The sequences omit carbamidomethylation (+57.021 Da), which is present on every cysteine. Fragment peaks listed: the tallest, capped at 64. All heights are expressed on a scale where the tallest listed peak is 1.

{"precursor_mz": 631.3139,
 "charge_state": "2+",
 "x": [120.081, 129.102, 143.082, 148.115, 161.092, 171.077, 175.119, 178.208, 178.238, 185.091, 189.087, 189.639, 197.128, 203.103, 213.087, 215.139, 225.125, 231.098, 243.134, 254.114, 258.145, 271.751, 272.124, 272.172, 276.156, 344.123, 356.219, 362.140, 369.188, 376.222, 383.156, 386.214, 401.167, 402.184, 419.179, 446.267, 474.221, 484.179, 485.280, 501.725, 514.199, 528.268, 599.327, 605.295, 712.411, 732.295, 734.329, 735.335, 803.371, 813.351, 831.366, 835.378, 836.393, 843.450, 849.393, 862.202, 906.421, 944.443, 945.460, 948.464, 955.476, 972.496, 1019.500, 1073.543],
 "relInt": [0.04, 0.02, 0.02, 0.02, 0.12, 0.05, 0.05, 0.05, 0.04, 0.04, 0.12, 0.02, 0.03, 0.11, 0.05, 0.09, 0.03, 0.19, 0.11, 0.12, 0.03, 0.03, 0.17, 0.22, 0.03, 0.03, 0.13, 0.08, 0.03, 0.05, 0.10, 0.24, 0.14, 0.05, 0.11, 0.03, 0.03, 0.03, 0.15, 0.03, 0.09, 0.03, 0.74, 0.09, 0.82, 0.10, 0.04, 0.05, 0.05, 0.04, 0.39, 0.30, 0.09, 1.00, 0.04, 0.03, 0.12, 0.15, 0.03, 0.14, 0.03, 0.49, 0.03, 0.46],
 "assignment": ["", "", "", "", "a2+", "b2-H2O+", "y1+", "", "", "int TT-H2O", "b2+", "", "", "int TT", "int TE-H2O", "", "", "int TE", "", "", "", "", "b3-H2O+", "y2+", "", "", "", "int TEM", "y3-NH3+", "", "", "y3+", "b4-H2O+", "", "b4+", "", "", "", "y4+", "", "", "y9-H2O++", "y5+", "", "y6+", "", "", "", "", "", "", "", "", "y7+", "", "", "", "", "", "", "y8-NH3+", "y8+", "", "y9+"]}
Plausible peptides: {"STTEMINVNPR": "99%"}
Precursor mass error: +0.0 ppm
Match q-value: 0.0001
Measured neutral mass: 1260.613 Da
Order not shown by the fragments: S1-T2

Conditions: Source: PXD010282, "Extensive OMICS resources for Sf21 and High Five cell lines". Species in the dataset: Spodoptera frugiperda and Trichoplusia ni. Recorded for this sample: strain: High Five; material: cells; extract: tryptic peptides, high pH reversed-phase prefractionated; method: MaxQuant Andromeda peak list, HCD FTMS. Proteins were digested with trypsin. Multiply charged fragments may be listed at their singly charged m/z, since the data were charge-deconvoluted.